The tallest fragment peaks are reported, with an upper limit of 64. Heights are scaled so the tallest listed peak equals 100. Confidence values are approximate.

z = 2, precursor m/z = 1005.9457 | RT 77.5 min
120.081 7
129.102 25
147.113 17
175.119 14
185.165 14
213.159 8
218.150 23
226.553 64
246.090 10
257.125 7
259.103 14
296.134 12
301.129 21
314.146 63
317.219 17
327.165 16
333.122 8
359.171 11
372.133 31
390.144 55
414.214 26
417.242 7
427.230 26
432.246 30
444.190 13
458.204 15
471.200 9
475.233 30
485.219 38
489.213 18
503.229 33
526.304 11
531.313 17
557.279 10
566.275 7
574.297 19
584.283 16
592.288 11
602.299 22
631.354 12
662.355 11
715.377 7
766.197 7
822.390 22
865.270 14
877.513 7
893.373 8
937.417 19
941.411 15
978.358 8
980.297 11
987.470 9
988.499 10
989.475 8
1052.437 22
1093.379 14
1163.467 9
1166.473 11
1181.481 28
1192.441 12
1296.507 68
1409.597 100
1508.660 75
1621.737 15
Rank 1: GSGGMIVLDEDDC[Carbamidomethyl]MVDVAK, firm, 99%
Mods: carbamidomethylation on C13 | Elemental formula: C81H135N21O32S3 | Intensity explained: 60% | Backbone bonds with an ion: 15 of 18 | Protein match: NADH:ubiquinone oxidoreductase, NADH-binding (51 kD) subunit (Ferpe_1118, H9UCH6) | Position in protein: 428-446 | Cleavage: one end was not made by the enzyme | Order not fixed by the main ion series: G1-G4
Explained peaks:
1409.597 → y12
1508.660 → y13
1296.507 → y11
390.144 → b5
485.219 → b6-H2O
503.229 → b6
372.133 → b5-H2O
432.246 → y4
475.233 → a6
1181.481 → y10
129.102 → y1-H2O
218.150 → y2
602.299 → b7
822.390 → y7
1052.437 → y9
937.417 → y8
317.219 → y3
147.113 → y1
531.313 → y5
584.283 → b7-H2O
1621.737 → y14
185.165 → int IV-CO
259.103 → b4
662.355 → y6
246.090 → int GGM
1163.467 → y10-H2O
213.159 → int IV
333.122 → int SGGM
715.377 → b8

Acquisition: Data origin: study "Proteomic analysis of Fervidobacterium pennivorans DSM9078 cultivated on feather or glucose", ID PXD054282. The specimen is from Fervidobacterium pennivorans DSM 9078. Sample details: strain: DSM 9078; genome: CP003260. Digested with trypsin. Mass spectrometer: Orbitrap Exploris 480.